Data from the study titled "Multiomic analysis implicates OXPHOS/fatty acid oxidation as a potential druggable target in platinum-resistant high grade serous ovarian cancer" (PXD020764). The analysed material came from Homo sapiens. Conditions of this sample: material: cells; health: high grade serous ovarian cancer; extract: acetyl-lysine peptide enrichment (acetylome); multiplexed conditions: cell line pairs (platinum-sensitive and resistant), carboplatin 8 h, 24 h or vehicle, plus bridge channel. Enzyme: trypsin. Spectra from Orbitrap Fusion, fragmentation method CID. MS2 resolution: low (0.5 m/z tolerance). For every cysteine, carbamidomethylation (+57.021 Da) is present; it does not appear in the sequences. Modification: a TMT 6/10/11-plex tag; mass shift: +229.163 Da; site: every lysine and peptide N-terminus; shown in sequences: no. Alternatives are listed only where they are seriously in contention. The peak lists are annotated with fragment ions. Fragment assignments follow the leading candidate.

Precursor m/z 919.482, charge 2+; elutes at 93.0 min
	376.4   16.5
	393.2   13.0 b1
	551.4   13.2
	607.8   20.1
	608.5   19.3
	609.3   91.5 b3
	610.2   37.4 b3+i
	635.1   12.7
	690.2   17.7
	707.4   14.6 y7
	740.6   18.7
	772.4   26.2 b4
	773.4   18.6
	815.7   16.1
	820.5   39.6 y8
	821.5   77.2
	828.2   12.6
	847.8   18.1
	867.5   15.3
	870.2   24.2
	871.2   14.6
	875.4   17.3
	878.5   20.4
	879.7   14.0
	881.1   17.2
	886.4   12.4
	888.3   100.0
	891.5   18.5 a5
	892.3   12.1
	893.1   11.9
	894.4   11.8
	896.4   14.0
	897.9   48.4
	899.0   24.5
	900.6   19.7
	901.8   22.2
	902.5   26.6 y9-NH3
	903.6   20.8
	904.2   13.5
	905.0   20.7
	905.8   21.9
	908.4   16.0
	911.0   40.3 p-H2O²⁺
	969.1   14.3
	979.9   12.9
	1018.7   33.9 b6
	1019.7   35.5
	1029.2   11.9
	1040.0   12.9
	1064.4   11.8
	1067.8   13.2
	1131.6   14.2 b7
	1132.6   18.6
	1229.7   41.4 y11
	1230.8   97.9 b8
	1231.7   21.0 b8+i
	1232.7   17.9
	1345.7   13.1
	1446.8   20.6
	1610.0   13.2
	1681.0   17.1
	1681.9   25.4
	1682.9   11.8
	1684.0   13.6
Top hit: YTDYFVIVSGTSTR
Match confidence: fairly high, 90%
Alternative assignments: n/a
Modified residues: only the fixed ones
Elemental formula: C81[13C]4H129N18[15N]O26
Share of listed intensity explained: 34%
Bonds covered: 6 of 13
Observed mass: 1836.949 Da
Residues the ladder does not order: T2-D3, F5-V6, S9-R14